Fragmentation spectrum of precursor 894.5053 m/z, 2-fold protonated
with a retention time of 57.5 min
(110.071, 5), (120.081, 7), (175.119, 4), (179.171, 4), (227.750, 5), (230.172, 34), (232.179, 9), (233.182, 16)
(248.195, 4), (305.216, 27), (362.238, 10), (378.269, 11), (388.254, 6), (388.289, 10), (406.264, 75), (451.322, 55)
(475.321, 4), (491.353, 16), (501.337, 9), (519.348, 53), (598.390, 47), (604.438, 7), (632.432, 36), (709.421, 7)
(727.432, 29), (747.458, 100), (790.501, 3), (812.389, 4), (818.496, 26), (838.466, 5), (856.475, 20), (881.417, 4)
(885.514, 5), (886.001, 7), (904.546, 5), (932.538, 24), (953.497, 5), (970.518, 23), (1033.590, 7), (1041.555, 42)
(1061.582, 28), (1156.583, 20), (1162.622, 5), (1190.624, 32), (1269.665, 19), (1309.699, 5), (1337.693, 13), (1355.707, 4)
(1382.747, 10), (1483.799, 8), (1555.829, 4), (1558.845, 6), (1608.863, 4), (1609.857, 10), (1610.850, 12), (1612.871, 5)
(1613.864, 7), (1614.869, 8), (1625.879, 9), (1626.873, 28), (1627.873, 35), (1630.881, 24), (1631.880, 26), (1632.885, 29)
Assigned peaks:
451.322: y1
598.390: y2
727.432: y3
856.475: y4
970.518: y5
1041.555: y6
1156.583: y7
1269.665: y8
1382.747: y9
406.264: b1
519.348: b2
632.432: b3
747.458: b4
818.496: b5
932.538: b6
1061.582: b7
1190.624: b8
1337.693: b9
709.421: y3-H2O
838.466: y4-H2O
953.497: y5-NH3
501.337: b2-H2O
378.269: a1
491.353: a2
604.438: a3
790.501: a5
904.546: a6
1033.590: a7
1162.622: a8
1309.699: a9
886.001: precursor-NH3 2+
120.081: F immonium
305.216: whole tag
Candidate sequences: {"[+304.2071]-TILDANEEFK[+304.2071]": "99%"}
Modified residues: a TMTpro tag on the N-terminus and a TMTpro tag on K10
Formula: C68[13C]14H132N14[15N]4O25
Explained intensity: 69%
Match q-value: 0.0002
From protein: Vesicle transport protein SEC20 (BNIP1, Q12981)
Residues: 169-178
Neutral mass: 1786.996 Da
Order taken from the database: none

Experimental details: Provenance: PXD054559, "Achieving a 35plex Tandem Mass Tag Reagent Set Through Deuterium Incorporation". The sample was prepared from Homo sapiens. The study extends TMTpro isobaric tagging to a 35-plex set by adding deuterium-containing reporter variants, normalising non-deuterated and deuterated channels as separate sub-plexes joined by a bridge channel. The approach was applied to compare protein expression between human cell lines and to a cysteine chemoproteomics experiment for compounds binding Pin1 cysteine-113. Conditions of this sample: material: cells. Peptides were generated by digestion with trypsin. The fragmentation method was HCD.